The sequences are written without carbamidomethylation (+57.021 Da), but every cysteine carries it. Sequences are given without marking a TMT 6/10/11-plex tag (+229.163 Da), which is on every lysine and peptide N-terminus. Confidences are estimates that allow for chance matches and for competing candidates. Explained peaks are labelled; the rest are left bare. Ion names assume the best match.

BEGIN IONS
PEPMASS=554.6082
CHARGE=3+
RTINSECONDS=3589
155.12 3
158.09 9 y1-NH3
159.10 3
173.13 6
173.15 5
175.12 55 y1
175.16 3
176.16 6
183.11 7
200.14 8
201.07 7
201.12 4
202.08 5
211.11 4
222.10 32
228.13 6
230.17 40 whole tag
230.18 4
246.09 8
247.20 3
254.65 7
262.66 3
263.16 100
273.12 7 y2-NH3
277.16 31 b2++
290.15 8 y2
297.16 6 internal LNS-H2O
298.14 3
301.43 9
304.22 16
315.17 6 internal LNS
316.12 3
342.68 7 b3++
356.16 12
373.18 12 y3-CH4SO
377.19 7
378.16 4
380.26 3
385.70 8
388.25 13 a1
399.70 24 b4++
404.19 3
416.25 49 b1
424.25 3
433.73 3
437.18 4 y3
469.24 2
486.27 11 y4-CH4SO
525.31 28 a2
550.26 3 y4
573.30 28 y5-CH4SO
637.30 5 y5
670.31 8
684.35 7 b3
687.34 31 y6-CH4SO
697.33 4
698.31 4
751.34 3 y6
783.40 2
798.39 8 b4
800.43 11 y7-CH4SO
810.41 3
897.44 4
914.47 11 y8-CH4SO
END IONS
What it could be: {"WHMNLNSLM(+15.99)DR": "99%"}
Elemental formula: C68[13C]4H113N20[15N]O20S2 | Precursor mass error: +0.7 ppm | Share of listed intensity explained: 56% | Bond coverage: 10 of 10 | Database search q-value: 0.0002 | Source protein: Endonuclease domain-containing 1 protein (Endod1, Q8C522) | Residues the ladder does not order: none

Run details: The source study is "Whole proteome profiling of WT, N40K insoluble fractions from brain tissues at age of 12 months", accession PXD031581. Species of origin: Mus musculus. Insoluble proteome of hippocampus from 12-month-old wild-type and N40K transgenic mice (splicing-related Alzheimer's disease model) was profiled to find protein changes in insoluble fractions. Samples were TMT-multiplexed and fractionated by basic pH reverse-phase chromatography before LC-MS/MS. The sample: run type: fraction series; material: hippocampus; time: 12 months of age; extract: RIPA-insoluble fraction (8 M urea, 2% SDS); tmt mix: wild type and N40K transgenic; fraction: 28. Proteins were subjected to digestion with trypsin. Which instrument and fragmentation? Q Exactive HF and HCD.